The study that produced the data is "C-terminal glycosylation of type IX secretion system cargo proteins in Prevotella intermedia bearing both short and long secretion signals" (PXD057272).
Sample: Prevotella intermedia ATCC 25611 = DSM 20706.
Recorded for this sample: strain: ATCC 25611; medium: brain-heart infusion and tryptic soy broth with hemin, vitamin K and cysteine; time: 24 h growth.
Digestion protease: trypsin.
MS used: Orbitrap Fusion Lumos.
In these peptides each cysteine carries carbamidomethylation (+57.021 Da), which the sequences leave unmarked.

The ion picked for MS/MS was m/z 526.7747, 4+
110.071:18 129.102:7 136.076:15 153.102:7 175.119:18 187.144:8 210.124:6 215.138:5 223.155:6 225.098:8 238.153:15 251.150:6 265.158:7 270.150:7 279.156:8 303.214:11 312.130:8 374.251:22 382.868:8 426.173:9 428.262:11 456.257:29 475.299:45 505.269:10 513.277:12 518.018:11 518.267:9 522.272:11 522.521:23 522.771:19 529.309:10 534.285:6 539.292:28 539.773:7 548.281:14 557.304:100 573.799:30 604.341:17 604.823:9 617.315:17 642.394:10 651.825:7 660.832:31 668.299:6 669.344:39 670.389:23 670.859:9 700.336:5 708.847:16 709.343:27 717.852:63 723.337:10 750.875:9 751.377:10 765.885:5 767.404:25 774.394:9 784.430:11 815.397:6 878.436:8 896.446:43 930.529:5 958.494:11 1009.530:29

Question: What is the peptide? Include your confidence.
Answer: ERGITINSSHIEYETAKR
Reliability: confident

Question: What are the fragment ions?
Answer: 175.119 = y(1), 303.214 = y(2), 374.251 = y(3), 475.299 = y(4), 238.153 = y(4)²⁺, 604.341 = y(5), 767.404 = y(6), 896.446 = y(7), 1009.530 = y(8), 505.269 = y(8)²⁺, 573.799 = y(9)²⁺, 382.868 = y(9)³⁺, 617.315 = y(10)²⁺, 660.832 = y(11)²⁺, 717.852 = y(12)²⁺, 774.394 = y(13)²⁺, 456.257 = b(4), 557.304 = b(5), 279.156 = b(5)²⁺, 670.389 = b(6), 784.430 = b(7), 958.494 = b(9), 548.281 = b(10)²⁺, 604.823 = b(11)²⁺, 669.344 = b(12)²⁺, 750.875 = b(13)²⁺, 815.397 = b(14)²⁺, 878.436 = y(7)-H2O, 651.825 = y(11)-H2O²⁺, 708.847 = y(12)-H2O²⁺, 709.343 = y(12)-NH3²⁺, 765.885 = y(13)-NH3²⁺, 539.292 = b(5)-H2O, 270.150 = b(5)-H2O²⁺, 539.773 = b(10)-NH3²⁺, 428.262 = a(4), 529.309 = a(5), 642.394 = a(6), 522.272 = precursor-H2O⁴⁺, 522.521 = precursor-NH3⁴⁺, 187.144 = IT-CO internal, 215.138 = IT internal, 223.155 = HI-CO internal, 225.098 = SH internal, 251.150 = HI internal, 312.130 = SSH internal, 426.173 = NSSH internal, 110.071 = Imm-H, 136.076 = Imm-Y, 522.771 = precursor-NH3⁴⁺+i, 751.377 = b(13)²⁺+i

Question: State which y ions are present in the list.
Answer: y1, y2, y3, y4, y5, y6, y7, y8, y9, y10, y11, y12 and y13.

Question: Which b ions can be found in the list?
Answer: b4, b5, b6, b7, b9, b10, b11, b12, b13 and b14.